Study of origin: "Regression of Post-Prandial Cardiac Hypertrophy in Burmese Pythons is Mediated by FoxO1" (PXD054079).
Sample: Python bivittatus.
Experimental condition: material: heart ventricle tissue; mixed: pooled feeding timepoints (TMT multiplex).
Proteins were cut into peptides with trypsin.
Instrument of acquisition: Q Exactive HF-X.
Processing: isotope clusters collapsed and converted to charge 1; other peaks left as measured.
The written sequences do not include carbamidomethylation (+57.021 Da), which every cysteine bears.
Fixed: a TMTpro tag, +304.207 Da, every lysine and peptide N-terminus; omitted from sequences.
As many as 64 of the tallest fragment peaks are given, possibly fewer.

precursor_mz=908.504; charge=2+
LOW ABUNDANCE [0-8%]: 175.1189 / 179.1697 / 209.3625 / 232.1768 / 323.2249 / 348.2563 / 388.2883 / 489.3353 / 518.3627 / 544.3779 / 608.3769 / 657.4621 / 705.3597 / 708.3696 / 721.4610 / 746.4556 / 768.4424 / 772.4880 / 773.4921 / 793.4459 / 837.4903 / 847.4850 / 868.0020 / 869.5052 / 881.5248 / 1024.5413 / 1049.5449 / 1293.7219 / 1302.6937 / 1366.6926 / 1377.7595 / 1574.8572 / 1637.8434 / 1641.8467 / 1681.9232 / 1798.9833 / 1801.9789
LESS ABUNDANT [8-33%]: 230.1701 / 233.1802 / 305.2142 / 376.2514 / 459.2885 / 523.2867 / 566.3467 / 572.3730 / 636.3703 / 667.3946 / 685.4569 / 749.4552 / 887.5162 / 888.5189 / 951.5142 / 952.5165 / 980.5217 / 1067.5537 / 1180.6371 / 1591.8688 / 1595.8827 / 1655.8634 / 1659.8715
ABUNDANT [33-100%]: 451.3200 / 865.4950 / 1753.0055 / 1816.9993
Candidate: AM(+15.99)LISDPTTDK (0.99)
Elemental formula: C66[13C]14H136N14[15N]4O26S; Calculated mass: 1814.9945 Da; Intensity explained: 48%; Bonds covered: 10 of 10; Protein match: Insulin-degrading enzyme (IDE, A0A9F5J2X2); Organism: Python bivittatus; Observed mass: 1814.993 Da; Residues the ladder does not order: none
Fragment annotation: {"y5": 865.4950, "y1": 451.3200, "b1": 376.2514, "y7": 1067.5537, "b6-CH4SO": 887.5162, "b4-CH4SO": 685.4569, "intact tag": 305.2142, "b3-CH4SO": 572.3730, "b3": 636.3703, "b4": 749.4552, "b6": 951.5142, "b2": 523.2867, "b2-CH4SO": 459.2885, "y6": 980.5217, "y3": 667.3946, "y2": 566.3467, "y8": 1180.6371, "a1": 348.2563, "y5-H2O": 847.4850, "y9": 1293.7219, "a3": 608.3769, "a4": 721.4610, "y4": 768.4424, "b5-CH4SO": 772.4880, "y7-H2O": 1049.5449}